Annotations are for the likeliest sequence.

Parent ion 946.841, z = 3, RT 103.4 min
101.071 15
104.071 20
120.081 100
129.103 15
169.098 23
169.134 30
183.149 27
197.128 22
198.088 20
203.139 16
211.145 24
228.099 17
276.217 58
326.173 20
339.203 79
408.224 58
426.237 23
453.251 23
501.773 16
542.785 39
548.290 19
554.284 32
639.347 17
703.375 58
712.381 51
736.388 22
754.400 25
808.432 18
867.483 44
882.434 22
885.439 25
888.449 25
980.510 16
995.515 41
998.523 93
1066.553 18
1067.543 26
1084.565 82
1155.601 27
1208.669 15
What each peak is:
ion	m/z
y2	203.139
y8	888.449
y10	1084.565
y10++	542.785
y11	1155.601
b2	211.145
b7	754.400
b8	867.483
b9	998.523
b11	1208.669
y10-H2O	1066.553
y10-NH3	1067.543
b7-H2O	736.388
b9-H2O	980.510
a2	183.149
int(AP)	169.098
int(PV-CO)	169.134
int(PV)	197.128
int(PVE)	326.173
int(PLQ)	339.203
int(PLQS)	426.237
int(PVDLE)	554.284
int(PVEANK)	639.347
immonium Q	101.071
immonium F	120.081
Top hit: IPVDLESIMPLQSFLAPVEANKENIA
P(correct): 0.90
Other contenders: n/a
Molecular formula: C128H208N30O40S; Calculated monoisotopic mass: 2837.4885 Da; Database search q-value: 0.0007; Neutral mass: 2837.501 Da; Peptide ends: one end was not made by the enzyme

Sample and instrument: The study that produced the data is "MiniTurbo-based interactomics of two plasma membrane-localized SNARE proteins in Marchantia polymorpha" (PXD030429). Derived from Marchantia polymorpha. The digesting enzyme was trypsin. Acquisition: HCD on Q Exactive.